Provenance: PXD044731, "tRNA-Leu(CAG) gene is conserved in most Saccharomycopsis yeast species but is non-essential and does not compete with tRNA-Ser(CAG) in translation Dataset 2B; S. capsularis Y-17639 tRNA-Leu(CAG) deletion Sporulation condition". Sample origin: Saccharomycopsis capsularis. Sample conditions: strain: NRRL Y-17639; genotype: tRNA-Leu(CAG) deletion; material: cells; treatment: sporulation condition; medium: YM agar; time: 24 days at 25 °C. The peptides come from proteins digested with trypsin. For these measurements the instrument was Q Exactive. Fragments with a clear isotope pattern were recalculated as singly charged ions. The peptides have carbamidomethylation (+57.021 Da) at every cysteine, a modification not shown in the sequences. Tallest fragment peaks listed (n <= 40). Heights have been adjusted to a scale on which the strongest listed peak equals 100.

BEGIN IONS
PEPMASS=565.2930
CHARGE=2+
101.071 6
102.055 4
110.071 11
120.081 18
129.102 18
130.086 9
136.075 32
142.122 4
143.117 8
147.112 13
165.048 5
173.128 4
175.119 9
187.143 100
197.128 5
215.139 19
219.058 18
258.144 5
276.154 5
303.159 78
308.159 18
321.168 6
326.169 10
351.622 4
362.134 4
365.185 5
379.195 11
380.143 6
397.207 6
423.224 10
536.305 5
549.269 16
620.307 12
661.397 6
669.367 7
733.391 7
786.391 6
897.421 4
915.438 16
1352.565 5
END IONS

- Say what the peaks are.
  147.112 is y1 | 276.154 is y2 | 423.224 is y3 | 536.305 is y4 | 786.391 is y6 | 915.438 is y7 | 215.139 is b2 | 129.102 is y1-H2O | 130.086 is y1-NH3 | 258.144 is y2-H2O | 897.421 is y7-H2O | 197.128 is b2-H2O | 326.169 is b3-H2O | 187.143 is a2 | 362.134 is int ESY-H2O | 380.143 is int ESY | 102.055 is immonium E | 120.081 is immonium F | 136.075 is immonium Y

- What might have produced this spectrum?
    TLESYLFEK (confidence 0.99)

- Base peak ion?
  The ion observed at m/z 187.143 is a2. It represents the first 2 residues (TL), charge 1+, minus CO.